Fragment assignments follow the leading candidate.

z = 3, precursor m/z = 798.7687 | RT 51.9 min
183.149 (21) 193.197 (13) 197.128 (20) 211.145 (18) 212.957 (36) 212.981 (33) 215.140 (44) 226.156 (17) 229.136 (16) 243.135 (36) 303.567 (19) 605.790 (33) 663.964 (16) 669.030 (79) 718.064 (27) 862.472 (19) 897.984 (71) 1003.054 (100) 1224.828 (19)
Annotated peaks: 862.472 y15 2+, 897.984 y16 2+ +A, 1003.054 y18 2+ +PI, 718.064 y19 3+ +F, 243.135 b2 +EL, 215.140 a2, 183.149 PI-CO internal, 211.145 PI internal
Likeliest peptide: ELFPIAAQVDKEHRFPAAQVK
Assignment confidence: about even
Close rivals: n/a
Observed mass: 2393.284 Da

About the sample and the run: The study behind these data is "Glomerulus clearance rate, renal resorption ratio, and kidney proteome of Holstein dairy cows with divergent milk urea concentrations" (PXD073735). The material is from Bos taurus. Conditions of this sample: strain: German Holstein; material: kidney cortex and medulla; medium: total mixed ration, 15% crude protein. enzyme=trypsin. Measurements were performed with Q Exactive HF as the instrument.